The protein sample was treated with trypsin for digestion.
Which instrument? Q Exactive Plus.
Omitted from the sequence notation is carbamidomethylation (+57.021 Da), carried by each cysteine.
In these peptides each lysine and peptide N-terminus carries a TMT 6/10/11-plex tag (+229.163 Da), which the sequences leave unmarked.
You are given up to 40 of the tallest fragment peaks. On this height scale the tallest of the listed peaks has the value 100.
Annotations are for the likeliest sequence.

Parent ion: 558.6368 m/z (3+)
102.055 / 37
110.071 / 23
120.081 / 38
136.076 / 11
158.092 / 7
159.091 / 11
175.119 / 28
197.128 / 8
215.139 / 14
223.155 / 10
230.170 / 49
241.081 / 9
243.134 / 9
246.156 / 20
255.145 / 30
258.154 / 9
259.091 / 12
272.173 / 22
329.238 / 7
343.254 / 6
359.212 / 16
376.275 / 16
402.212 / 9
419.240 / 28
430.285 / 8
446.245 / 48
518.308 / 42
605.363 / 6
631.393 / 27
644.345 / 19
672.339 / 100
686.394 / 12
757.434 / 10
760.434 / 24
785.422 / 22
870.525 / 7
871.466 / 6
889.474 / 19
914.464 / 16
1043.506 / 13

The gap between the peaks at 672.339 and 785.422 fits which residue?
The difference is 113.083, which corresponds to leucine or isoleucine (L/I), residue mass 113.084.

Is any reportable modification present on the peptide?
No reportable modification.

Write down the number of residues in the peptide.
12 amino acid residues.

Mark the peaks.
672.339 b4; 230.170 tag ion; 446.245 b2; 518.308 y4; 120.081 immonium F; 102.055 immonium E; 255.145 y2-17; 175.119 y1; 419.240 y3; 631.393 y5; 760.434 y6; 785.422 b5; 272.173 y2; 644.345 a4; 889.474 y7; 359.212 b1; 914.464 b6; 215.139 internal EI-28; 1043.506 b7; 259.091 internal EE; 757.434 a5; 241.081 internal EE-18; 243.134 internal EI; 402.212 y3-17; 158.092 y1-17; 871.466 y7-18

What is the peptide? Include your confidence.
ESPEIEEIVFPR (99%)